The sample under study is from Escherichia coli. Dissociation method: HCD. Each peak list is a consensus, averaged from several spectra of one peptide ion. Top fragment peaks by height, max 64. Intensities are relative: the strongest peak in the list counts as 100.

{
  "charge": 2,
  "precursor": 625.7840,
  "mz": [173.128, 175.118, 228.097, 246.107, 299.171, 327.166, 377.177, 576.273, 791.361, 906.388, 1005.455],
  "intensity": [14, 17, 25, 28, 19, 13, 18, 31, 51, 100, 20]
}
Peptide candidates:
  SGTVDSQAQSDR | almost certain, 99%
Calculated mass: 1249.5535 Da
Explained intensity: 90%
Cleavages seen: 6 of 11
From protein: Osmotically-inducible protein Y (osmY, P0AFH8)
Protein positions: 169-180
Peaks accounted for:
| m/z | ion |
|---|---|
| 175.12 | y1 |
| 228.10 | b3-H2O |
| 246.11 | b3 |
| 327.17 | b4-H2O |
| 377.18 | y3 |
| 576.27 | y5 |
| 791.36 | y7 |
| 906.39 | y8 |
| 1005.46 | y9 |